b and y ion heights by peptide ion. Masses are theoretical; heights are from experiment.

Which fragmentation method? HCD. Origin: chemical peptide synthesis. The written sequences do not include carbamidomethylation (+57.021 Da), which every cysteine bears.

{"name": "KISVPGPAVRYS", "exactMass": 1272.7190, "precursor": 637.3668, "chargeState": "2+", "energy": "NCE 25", "peaks": [[242.186,11,"b2"],[423.727,5,"y8++"],[428.287,37,"b4"],[846.447,100,"y8"],[1032.547,26,"y10"],[1145.631,5,"y11"]]}

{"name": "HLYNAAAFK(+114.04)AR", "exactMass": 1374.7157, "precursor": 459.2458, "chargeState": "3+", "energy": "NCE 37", "peaks": [[175.119,26,"y1"],[246.156,31,"y2"],[251.150,61,"b2"],[264.632,4,"b4++"],[300.150,2,"b5++"],[318.185,6,"y4++"],[414.214,28,"b3"],[488.294,53,"y3"],[528.257,78,"b4"],[599.294,67,"b5"],[601.309,2,"b10++"],[635.362,77,"y4"],[670.331,17,"b6"],[706.399,100,"y5"],[741.368,4,"b7"],[777.437,17,"y6"],[848.474,2,"y7"]]}

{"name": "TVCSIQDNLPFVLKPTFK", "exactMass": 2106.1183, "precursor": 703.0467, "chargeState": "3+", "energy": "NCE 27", "peaks": [[147.113,4,"y1"],[201.123,54,"b2"],[294.181,3,"y2"],[361.154,25,"b3"],[395.229,1,"y3"],[416.768,1,"y7++"],[448.186,6,"b4"],[492.282,31,"y4"],[538.829,36,"y9++"],[561.270,2,"b5"],[595.371,4,"y10++"],[620.377,14,"y5"],[652.392,8,"y11++"],[689.329,2,"b6"],[709.906,17,"y12++"],[733.461,13,"y6"],[773.935,42,"y13++"],[804.356,2,"b7"],[830.477,23,"y14++"],[832.529,8,"y7"],[873.993,42,"y15++"],[918.399,4,"b8"],[954.008,100,"y16++"],[979.598,6,"y8"],[1031.483,4,"b9"],[1076.650,49,"y9"],[1189.734,3,"y10"],[1303.777,3,"y11"],[1418.804,4,"y12"],[1546.863,2,"y13"]]}

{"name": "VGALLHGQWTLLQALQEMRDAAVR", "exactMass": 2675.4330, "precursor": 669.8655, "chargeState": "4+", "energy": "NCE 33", "peaks": [[157.097,7,"b2"],[175.119,17,"y1"],[228.134,6,"b3"],[409.719,6,"y7++"],[416.262,18,"y4"],[531.289,4,"y5"],[532.288,7,"b10++"],[538.269,7,"y9++"],[591.361,7,"b6"],[594.811,23,"y10++"],[630.330,46,"y11++"],[694.359,100,"y12++"],[741.720,11,"y19+++"],[750.901,70,"y13++"],[754.400,4,"b20+++"],[776.441,8,"b8"],[779.415,5,"y20+++"],[807.443,24,"y14++"],[818.430,4,"y7"],[840.788,4,"y22+++"],[857.967,16,"y15++"],[859.795,13,"y23+++"],[947.473,4,"y8"],[951.007,6,"y16++"],[962.521,7,"b9"],[1043.547,18,"y18++"],[1063.568,8,"b10"],[1112.076,8,"y19++"],[1176.652,8,"b11"],[1289.736,4,"b12"]]}

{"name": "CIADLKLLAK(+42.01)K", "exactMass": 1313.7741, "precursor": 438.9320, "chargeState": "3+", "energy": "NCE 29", "peaks": [[147.113,12,"y1"],[251.173,2,"y4++"],[274.122,32,"b2"],[307.715,2,"y5++"],[317.218,23,"y2"],[345.159,10,"b3"],[371.763,24,"y6++"],[388.255,46,"y3"],[407.728,2,"b7++"],[428.305,54,"y7++"],[460.186,31,"b4"],[485.818,19,"y8++"],[501.340,62,"y4"],[521.337,100,"y9++"],[573.270,5,"b5"],[577.879,19,"y10++"],[614.424,87,"y5"],[701.365,2,"b6"],[742.519,18,"y6"],[814.449,2,"b7"],[855.603,3,"y7"],[970.630,2,"y8"]]}

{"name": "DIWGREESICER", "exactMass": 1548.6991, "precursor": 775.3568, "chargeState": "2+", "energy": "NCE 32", "peaks": [[175.119,26,"y1"],[464.192,4,"y3"],[568.262,2,"y9++"],[577.276,2,"y4"],[661.301,3,"y10++"],[664.308,11,"y5"],[717.843,100,"y11++"],[757.363,3,"b6"],[793.351,7,"y6"],[886.405,14,"b7"],[922.393,9,"y7"],[973.437,3,"b8"],[1086.521,11,"b9"],[1375.595,11,"b11"]]}

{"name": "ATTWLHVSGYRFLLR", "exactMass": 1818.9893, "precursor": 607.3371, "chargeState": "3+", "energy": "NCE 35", "peaks": [[173.092,22,"b2"],[175.119,22,"y1"],[274.140,2,"b3"],[288.203,3,"y2"],[401.287,2,"y3"],[460.219,1,"b4"],[462.774,3,"y7++"],[506.290,17,"y8++"],[548.355,3,"y4"],[555.825,31,"y9++"],[624.354,100,"y10++"],[680.896,76,"y11++"],[773.936,40,"y12++"],[824.460,34,"y13++"],[874.983,3,"y14++"],[1011.573,2,"y8"]]}

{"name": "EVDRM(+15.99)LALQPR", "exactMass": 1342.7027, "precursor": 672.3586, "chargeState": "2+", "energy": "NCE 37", "peaks": [[175.119,51,"y1"],[229.118,18,"b2"],[272.172,94,"y2"],[344.145,4,"b3"],[400.230,31,"y3"],[416.205,4,"b7++"],[500.246,37,"b4"],[500.790,25,"y8++"],[513.314,49,"y4"],[558.303,2,"y9++"],[584.352,100,"y5"],[607.837,10,"y10++"],[647.282,4,"b5"],[697.436,78,"y6"],[760.366,4,"b6"],[831.403,14,"b7"],[844.471,8,"y7"],[944.487,14,"b8"],[1072.546,10,"b9"]]}

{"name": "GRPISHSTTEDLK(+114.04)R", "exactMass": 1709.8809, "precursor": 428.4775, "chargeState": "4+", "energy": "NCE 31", "peaks": [[175.119,25,"y1"],[214.130,10,"b2"],[265.674,4,"y3++"],[311.183,8,"b3"],[324.682,25,"b6++"],[368.198,28,"b7++"],[387.709,2,"y5++"],[417.257,39,"y2"],[418.722,19,"b8++"],[424.267,16,"b4"],[438.233,14,"y6++"],[469.246,23,"b9++"],[511.299,38,"b5"],[530.341,14,"y3"],[533.767,24,"b10++"],[551.960,24,"y13+++"],[591.281,100,"b11++"],[645.368,20,"y4"],[647.823,3,"b12++"],[648.358,19,"b6"],[735.390,6,"b7"],[774.410,4,"y5"],[836.437,3,"b8"],[875.458,3,"y6"]]}

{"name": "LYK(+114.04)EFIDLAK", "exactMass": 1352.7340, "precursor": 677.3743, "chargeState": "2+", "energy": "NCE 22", "peaks": [[147.113,12,"y1"],[218.150,11,"y2"],[277.155,21,"b2"],[331.234,14,"y3"],[446.261,21,"y4"],[519.293,46,"b3"],[539.301,100,"y8++"],[559.345,10,"y5"],[568.803,1,"b8++"],[604.322,1,"b9++"],[620.832,70,"y9++"],[648.335,13,"b4"],[706.413,26,"y6"],[795.404,7,"b5"],[835.456,61,"y7"],[908.488,13,"b6"],[1023.515,11,"b7"],[1077.594,50,"y8"],[1136.599,9,"b8"],[1207.636,14,"b9"],[1240.657,3,"y9"]]}